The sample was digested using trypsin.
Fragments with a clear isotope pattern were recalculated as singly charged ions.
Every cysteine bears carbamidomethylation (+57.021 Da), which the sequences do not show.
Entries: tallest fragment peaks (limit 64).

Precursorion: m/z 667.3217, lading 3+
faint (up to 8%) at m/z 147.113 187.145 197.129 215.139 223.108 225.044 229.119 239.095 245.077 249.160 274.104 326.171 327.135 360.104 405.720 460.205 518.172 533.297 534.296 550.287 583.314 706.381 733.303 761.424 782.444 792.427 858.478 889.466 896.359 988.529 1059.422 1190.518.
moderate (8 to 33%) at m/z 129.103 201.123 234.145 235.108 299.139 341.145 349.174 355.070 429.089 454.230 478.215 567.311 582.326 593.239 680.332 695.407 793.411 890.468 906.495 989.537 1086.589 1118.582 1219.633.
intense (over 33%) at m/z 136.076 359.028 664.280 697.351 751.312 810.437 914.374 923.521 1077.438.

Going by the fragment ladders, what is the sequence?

The precursor ion at m/z 667.3217 carries charge 3+, so its neutral mass is 1998.943 Da.

y series (read from the C-terminus; start 19.018, water plus a proton):
y1 147.113: +128.095 = K
y2 234.145: +87.032 = S
y3 349.174: +115.029 = D
y4 478.215: +129.041 = E
y5 593.239: +115.024 = D
y6 664.280: +71.041 = A
y7 751.312: +87.032 = S
y8 914.374: +163.062 = Y
y9 1077.438: +163.064 = Y
y10 1190.518: +113.080 = L/I
Subtracting the last y ion from MH+: 809.43 = a stretch of undetermined residues

b-ion series, N-terminus onward, starting at 1.007 (a proton):
b2 229.119: +228.112 = possibly D + L/I, or E + V, or M + P (order not shown)
b? 583.314: +354.195 = a stretch of undetermined residues
b? 697.351: +114.037 = N
b? 810.437: +113.086 = L/I
b? 923.521: +113.084 = L/I
b? 1086.589: +163.068 = Y

Result: (228.112 Da)(354.195 Da)NLLYYSADEDSK, incomplete where a mass is shown. Any L could be I.

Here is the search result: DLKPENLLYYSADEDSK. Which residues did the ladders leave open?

Gap 228.112 -> DL (228.111)
Gap 354.195 -> KPE (354.190)
Total: 1998.942 Da calculated, 1998.943 Da from the precursor.

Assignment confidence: 99%
Fragment ions: 147.113: y1, 234.145: y2, 349.174: y3, 478.215: y4, 593.239: y5, 664.280: y6, 751.312: y7, 914.374: y8, 1077.438: y9, 1190.518: y10, 229.119: b2, 583.314: b5, 697.351: b6, 810.437: b7, 405.720: b7²⁺, 923.521: b8, 1086.589: b9, 129.103: y1-H2O, 460.205: y4-H2O, 733.303: y7-H2O, 896.359: y8-H2O, 1059.422: y9-H2O, 680.332: b6-NH3, 792.427: b7-H2O, 793.411: b7-NH3, 906.495: b8-NH3, 201.123: a2, 782.444: a7, 245.077: internal DE, 274.104: internal SAD, 299.139: internal YY-CO, 327.135: internal YY, 341.145: internal PEN, 360.104: internal DED, 454.230: internal PENL, 567.311: internal PENLL, 136.076: imm Y